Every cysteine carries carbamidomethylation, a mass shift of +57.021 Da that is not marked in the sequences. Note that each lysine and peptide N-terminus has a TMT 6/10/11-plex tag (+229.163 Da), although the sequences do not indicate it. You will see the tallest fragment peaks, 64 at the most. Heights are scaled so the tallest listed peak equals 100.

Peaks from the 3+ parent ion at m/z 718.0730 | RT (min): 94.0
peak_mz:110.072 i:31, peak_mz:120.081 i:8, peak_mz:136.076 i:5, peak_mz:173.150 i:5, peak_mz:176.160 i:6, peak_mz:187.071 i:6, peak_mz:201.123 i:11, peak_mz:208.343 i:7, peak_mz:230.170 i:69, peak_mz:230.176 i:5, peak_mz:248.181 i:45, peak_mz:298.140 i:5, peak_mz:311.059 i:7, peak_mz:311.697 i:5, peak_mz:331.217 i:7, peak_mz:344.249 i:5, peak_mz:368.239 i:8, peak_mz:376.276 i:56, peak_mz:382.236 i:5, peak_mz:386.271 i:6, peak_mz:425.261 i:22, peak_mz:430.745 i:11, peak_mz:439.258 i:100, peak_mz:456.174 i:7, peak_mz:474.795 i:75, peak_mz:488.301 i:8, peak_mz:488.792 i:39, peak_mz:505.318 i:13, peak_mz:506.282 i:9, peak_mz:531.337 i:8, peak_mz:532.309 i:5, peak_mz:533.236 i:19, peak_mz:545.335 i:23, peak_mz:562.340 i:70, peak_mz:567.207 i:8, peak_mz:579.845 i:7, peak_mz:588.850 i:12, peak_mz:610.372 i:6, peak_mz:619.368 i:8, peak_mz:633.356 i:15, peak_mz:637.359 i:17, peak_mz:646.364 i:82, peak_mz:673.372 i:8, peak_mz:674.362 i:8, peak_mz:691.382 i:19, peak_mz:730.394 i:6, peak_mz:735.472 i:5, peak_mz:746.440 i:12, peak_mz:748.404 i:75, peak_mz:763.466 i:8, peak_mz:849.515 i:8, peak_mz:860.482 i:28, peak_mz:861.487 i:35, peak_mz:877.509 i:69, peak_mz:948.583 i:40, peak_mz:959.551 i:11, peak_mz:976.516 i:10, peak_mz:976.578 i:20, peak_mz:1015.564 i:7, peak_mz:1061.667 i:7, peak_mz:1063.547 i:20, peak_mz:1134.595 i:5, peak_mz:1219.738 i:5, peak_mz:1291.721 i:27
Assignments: y1 +K = 376.276, y2 +E = 505.318, y3 +G = 562.340, y4 +E = 691.382, y5 +G = 748.404, y6 +L = 861.487, y7 +D = 976.516, y8 +S = 1063.547, b1 +R = 386.271, b4 +YTL = 763.466, b4^2+ = 382.236, b5 +N = 877.509, b5^2+ = 439.258, b6 +V = 976.578, b6^2+ = 488.792, b7^2+ +L = 545.335, b8^2+ +S = 588.850, b9 +D = 1291.721, b9^2+ = 646.364, y4-18 = 673.372, y4-17 = 674.362, y5-18 = 730.394, b2-17 = 532.309, b3-17 = 633.356, b4-17 = 746.440, b5-17 = 860.482, b5-17^2+ = 430.745, b6-17 = 959.551, b8-18^2+ = 579.845, b9-18^2+ = 637.359, a4 = 735.472, a5 = 849.515, a6 = 948.583, internal GE = 187.071, internal LS = 201.123, Imm-Y = 136.076, whole tag = 230.170
Best hit: RYTLNVLSDLGEGEK
Estimated probability: 0.99
PTMs: only the fixed ones
Intensity explained: 74%
Bonds covered: 12 of 14
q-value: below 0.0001
Protein: Plastin-1 (PLS1, Q14651)
Neutral mass: 2151.197 Da
Order taken from the database: Y2-L4

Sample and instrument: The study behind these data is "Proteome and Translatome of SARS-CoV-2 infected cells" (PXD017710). The sample is from Homo sapiens. Sample details: run type: fraction series; material: cells; fraction: 4. Protein digestion was performed with trypsin. The measurements used Q Exactive HF as the mass spectrometer and HCD for fragmentation.